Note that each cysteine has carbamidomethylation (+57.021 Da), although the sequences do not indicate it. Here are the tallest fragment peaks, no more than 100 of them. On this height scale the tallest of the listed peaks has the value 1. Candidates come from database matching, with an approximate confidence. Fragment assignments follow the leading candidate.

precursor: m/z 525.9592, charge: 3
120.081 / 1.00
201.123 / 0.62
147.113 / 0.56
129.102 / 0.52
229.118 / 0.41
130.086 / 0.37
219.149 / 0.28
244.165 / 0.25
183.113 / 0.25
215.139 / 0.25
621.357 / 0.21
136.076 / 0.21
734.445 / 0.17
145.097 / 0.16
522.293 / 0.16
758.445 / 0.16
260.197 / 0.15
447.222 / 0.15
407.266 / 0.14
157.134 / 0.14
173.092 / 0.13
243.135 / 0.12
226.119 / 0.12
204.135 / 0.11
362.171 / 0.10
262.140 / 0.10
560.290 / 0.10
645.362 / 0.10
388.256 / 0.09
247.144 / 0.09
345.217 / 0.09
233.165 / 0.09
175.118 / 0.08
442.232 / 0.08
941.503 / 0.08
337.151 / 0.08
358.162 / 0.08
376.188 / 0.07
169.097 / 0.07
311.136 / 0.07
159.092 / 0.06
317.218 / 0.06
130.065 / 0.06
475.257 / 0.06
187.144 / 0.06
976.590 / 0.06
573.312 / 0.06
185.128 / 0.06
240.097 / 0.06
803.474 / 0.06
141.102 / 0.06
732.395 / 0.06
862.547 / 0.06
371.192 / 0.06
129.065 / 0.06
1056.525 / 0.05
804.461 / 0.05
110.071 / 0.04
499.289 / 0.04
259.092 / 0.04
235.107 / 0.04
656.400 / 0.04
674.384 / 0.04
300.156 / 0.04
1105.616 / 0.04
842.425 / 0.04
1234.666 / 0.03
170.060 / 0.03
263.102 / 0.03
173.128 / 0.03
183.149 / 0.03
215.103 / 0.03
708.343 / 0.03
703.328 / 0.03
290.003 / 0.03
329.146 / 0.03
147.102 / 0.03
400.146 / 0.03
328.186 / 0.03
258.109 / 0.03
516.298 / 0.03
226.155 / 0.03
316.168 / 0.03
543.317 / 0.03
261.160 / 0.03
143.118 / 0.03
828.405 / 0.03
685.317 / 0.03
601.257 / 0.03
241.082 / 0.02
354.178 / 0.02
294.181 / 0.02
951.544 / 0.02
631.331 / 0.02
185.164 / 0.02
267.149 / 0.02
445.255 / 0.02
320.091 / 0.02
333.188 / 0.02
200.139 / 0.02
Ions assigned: y1 147.113; y2 260.197; y3 407.266; y3^2+ 204.135; y4 522.293; y5 621.357; y6 734.445; y7 862.547; y8 976.590; y9 1105.616; y10 1234.666; y11^2+ 674.384; b2 229.118; b7 842.425; y1-H2O 129.102; y1-NH3 130.086; a2 201.123; internal VD 215.103; internal LE-CO 215.139; internal FI-CO 233.165; internal DF-CO 235.107; internal EE-H2O 241.082; internal LE 243.135; internal EE 259.092; internal FI 261.160; internal DF 263.102; internal IVD 328.186; internal DLE 358.162; internal VDF 362.171; internal DFI 376.188; internal IVDF 475.257; F immonium 120.081
Match: LDLEENKIVDFIK, high, 99%
PTMs: none | Monoisotopic mass: 1574.8556 Da | Share of listed intensity explained: 55% | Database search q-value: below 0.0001 | Precursor neutral mass: 1574.856 Da | Stretches of unproven order: L1-D2

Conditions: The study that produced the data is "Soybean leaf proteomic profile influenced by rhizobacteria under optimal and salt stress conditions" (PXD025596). Source species: Glycine max. The protease used was trypsin. Instrument used: Q Exactive HF.